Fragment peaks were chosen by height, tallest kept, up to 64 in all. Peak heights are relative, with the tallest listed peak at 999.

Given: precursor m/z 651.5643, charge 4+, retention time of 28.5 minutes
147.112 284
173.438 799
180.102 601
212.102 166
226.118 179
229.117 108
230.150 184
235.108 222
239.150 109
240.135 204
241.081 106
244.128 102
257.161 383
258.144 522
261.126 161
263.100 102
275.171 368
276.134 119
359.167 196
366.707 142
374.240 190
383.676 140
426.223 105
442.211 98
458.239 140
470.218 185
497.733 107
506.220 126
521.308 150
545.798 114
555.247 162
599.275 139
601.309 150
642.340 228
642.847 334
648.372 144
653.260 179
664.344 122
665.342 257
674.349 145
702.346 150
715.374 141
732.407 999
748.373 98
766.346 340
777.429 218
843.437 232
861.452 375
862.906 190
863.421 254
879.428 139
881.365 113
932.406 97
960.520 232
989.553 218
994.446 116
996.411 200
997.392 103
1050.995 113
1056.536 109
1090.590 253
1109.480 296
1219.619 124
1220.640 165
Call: IM(+15.99)DKFDLDDFQETKEPNFVQK, 99%
Chemical formula: C116H175N27O39S
Error: +0.8 ppm
Matched intensity: 57%
Bonds covered: 15 of 20
Source protein: Tellurite associated resistance protein (CD630_16390, Q186J3)
Position in protein: 104-124
Species: Clostridioides difficile
Neutral mass: 2602.228 Da
Order not fixed by the main ion series: I1-M2, D3-D6, P16-N17
Marked peaks:
147.112 → y1
212.102 → int PN
229.117 → int DL
230.150 → int TK
244.128 → int DK
257.161 → y2-18
258.144 → y2-17
261.126 → b2
275.171 → y2
276.134 → int FQ
366.707 → y6^2
374.240 → y3
383.676 → b6^2
458.239 → int PNFV
497.733 → b8^2
521.308 → y4
545.798 → y9^2
555.247 → b9^2
601.309 → y10-18^2
665.342 → y11-18^2
674.349 → y11^2
702.346 → b6-64
715.374 → y6-17
732.407 → y6
766.346 → b6
843.437 → y7-18
861.452 → y7
862.906 → y14^2
879.428 → b7
989.553 → y8
994.446 → b8
1090.590 → y9
1109.480 → b9
1219.619 → y10

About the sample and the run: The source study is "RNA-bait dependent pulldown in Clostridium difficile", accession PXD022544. The origin of the sample is Clostridioides difficile 630. The sample: strain: 630; material: cell lysate; extract: RNA-bait pull-down eluate (streptavidin beads). The protein sample was treated with trypsin for digestion. Run on Orbitrap Fusion, fragmented with HCD.